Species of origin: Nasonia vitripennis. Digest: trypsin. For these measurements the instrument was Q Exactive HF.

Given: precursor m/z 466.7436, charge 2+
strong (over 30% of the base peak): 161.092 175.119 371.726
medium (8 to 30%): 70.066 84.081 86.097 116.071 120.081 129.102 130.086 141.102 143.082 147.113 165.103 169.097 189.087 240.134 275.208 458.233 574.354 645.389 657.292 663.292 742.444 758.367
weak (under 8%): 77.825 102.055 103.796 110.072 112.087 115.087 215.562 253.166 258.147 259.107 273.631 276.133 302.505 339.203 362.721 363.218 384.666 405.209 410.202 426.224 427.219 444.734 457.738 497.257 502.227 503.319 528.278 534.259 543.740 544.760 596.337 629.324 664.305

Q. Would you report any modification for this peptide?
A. None to report.

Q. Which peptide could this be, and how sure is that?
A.
1) LREETER (99%)

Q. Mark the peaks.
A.
m/z 175.119: y1
m/z 405.209: y3
m/z 663.292: y5
m/z 410.202: y6 2+
m/z 528.278: b4
m/z 629.324: b5
m/z 758.367: b6
m/z 253.166: b2-NH3
m/z 457.738: parent-H2O 2+
m/z 458.233: parent-NH3 2+
m/z 86.097: imm(L/I)
m/z 102.055: imm(E)
m/z 112.087: imm(R-NH3)
Likely also present: STPAAVEKK (2+), giving y1 147.113, b2 189.087, y2 275.208, y4 503.319, y5 574.354, y6 645.389, y7 742.444